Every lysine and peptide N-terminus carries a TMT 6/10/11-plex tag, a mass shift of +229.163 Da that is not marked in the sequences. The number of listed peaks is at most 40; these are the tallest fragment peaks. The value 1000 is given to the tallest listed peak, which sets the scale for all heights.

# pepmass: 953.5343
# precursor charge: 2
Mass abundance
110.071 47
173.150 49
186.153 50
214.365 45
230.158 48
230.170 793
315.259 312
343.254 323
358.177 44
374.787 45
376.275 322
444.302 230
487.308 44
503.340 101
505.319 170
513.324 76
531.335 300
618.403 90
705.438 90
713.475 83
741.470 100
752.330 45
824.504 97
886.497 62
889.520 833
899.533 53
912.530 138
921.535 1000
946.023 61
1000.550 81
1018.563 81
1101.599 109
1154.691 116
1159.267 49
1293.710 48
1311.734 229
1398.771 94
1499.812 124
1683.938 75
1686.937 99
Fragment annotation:
* 376.275 = y1+
* 505.319 = y2+
* 618.403 = y3+
* 705.438 = y4+
* 889.520 = y6+
* 1018.563 = y7+
* 343.254 = b1+
* 444.302 = b2+
* 531.335 = b3+
* 741.470 = b5+
* 487.308 = y2-H2O+
* 1000.550 = y7-H2O+
* 1101.599 = y8-CH4SO+
* 1311.734 = y10-CH4SO+
* 1398.771 = y11-CH4SO+
* 1499.812 = y12-CH4SO+
* 513.324 = b3-H2O+
* 824.504 = b6-CH4SO+
* 315.259 = a1+
* 503.340 = a3+
* 713.475 = a5+
* 921.535 = precursor-CH4SO++
* 358.177 = PLM(ox) internal
* 230.170 = tag ion
Possible sequences:
- ITSPLM(ox)EPSSIEK, probability 0.99
Mass error: +0.3 ppm; Matched intensity: 85%; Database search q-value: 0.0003; From protein: Proteasome subunit alpha type (PSMA5, A0A8C0NHD1); Residues: 54-66; Measured neutral mass: 1905.054 Da

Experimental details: The sample material stems from Canis lupus familiaris. The sample: strain: MDCK-II. The digest was prepared with trypsin. The instrument in this experiment was Orbitrap Fusion Lumos.